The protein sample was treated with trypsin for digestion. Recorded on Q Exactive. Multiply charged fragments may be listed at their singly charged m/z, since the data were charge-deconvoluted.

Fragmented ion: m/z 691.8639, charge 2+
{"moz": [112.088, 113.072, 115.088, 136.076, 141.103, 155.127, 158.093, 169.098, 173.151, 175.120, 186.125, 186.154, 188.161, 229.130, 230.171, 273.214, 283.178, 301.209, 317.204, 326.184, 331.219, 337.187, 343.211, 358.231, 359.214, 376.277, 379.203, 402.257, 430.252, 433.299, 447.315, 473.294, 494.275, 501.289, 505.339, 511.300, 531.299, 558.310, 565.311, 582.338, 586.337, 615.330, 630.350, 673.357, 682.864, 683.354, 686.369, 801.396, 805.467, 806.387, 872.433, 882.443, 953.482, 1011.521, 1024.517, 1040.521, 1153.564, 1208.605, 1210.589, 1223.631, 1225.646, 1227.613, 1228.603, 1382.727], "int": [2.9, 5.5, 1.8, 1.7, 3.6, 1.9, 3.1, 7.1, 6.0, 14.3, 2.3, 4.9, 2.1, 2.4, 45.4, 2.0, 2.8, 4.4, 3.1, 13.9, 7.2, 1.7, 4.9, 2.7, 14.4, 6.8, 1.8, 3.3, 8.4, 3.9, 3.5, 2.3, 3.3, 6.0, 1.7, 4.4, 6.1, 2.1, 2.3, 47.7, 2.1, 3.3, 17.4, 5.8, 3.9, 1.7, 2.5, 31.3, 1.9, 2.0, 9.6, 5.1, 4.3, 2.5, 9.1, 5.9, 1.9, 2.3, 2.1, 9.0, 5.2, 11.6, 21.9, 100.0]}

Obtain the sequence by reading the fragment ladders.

Precursor: m/z 691.8639; charge: 2+; neutral mass: 1381.713 Da.

Stepping through the y ions from the C-terminus, beginning from water plus a proton (19.018):
y1 175.120: +156.102 = R
y3 343.211: +168.091 = a gap, perhaps A + P
y5 511.300: +168.089 = a gap, perhaps A + P
y6 582.338: +71.038 = A
y? 882.443: +300.105 = a gap, perhaps H + Y, or N + W
y? 953.482: +71.039 = A
y? 1024.517: +71.035 = A
From the last y ion up to MH+: 358.20 = E with the terminal +229.16

b series, read from the N-terminus, beginning at a proton (1.007):
b1 359.214: +358.207 = E with the terminal +229.16
b2 430.252: +71.038 = A
b3 501.289: +71.037 = A
b4 558.310: +57.021 = G
b5 615.330: +57.020 = G
b6 686.369: +71.039 = A
b7 801.396: +115.027 = D
b8 872.433: +71.037 = A
b10 1040.521: +168.088 = a gap, perhaps A + P
b12 1208.605: +168.084 = a gap, perhaps A + P
The whole peptide (MH+ - H2O) lies 156.10 above the last b ion, matching R

Partial sequence: (+229.16)-EAAGGADA(168.088 Da)(168.084 Da)R.

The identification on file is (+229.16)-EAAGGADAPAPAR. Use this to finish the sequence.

The gap of 168.088 is PA, calculated 168.090.
The gap of 168.084 is PA, calculated 168.090.
Its calculated mass is 1381.715 Da, and the precursor gives 1381.713.

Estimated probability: 99%
Fragment matches: 112.088 -> imm R-NH3; 141.103 -> internal AP-CO; 158.093 -> y1-NH3; 169.098 -> internal AP; 175.120 -> y1; 229.130 -> y2-NH3; 230.171 -> intact tag; 326.184 -> y3-NH3; 331.219 -> a1; 337.187 -> internal APAP; 343.211 -> y3; 359.214 -> b1; 402.257 -> a2; 430.252 -> b2; 473.294 -> a3; 494.275 -> y5-NH3; 501.289 -> b3; 511.300 -> y5; 558.310 -> b4; 565.311 -> y6-NH3; 582.338 -> y6; 615.330 -> b5; 682.864 -> precursor-H2O++; 683.354 -> precursor-NH3++; 686.369 -> b6; 801.396 -> b7; 872.433 -> b8; 882.443 -> y10; 953.482 -> y11; 1024.517 -> y12; 1040.521 -> b10; 1208.605 -> b12; 1382.727 -> precursor